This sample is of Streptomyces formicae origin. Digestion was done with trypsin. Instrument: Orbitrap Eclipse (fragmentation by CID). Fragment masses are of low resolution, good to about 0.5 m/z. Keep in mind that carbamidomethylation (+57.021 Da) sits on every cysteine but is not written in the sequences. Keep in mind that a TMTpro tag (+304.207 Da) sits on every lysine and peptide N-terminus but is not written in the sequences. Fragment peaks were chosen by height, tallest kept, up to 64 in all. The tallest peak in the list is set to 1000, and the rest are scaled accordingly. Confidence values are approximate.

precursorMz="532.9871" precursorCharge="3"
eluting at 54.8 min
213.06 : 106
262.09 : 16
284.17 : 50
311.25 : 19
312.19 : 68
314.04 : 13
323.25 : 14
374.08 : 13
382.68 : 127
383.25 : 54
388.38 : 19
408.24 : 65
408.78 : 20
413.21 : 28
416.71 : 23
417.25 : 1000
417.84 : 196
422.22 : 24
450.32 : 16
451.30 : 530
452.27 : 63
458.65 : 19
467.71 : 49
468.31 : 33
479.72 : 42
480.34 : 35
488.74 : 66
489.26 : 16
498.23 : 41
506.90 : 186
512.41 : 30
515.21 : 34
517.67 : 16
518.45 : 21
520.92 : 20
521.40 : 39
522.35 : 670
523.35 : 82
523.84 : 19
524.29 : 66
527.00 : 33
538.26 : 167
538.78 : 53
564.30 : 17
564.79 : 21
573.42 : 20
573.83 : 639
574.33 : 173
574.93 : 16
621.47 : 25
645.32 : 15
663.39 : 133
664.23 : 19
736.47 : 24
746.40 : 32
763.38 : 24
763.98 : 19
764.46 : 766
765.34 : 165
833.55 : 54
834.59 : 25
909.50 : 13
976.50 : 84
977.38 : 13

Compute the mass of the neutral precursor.
The calculation (m/z − 1.00728) × 3 returns 1595.939 Da.

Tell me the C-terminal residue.
Lysine (K).

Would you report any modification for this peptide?
No modifications to list.

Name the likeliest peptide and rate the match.
TGTVTPDVAK
Estimated confidence: firm

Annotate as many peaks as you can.
b5^2 at 382.68 | y5^2 at 417.25 | b6-H2O^2 at 422.22 | y1 at 451.30 | y1+i at 452.27 | y6^2 at 467.71 | b7-H2O^2 at 479.72 | b7^2 at 488.74 | y2 at 522.35 | y2+i at 523.35 | b8^2 at 538.26 | b9-H2O^2 at 564.79 | b9^2 at 573.83 | y3 at 621.47 | b4 at 663.39 | b4+i at 664.23 | y4 at 736.47 | b5-H2O at 746.40 | b5 at 764.46 | b5+i at 765.34 | y5 at 833.55 | y5+i at 834.59 | b7 at 976.50 | b7+i at 977.38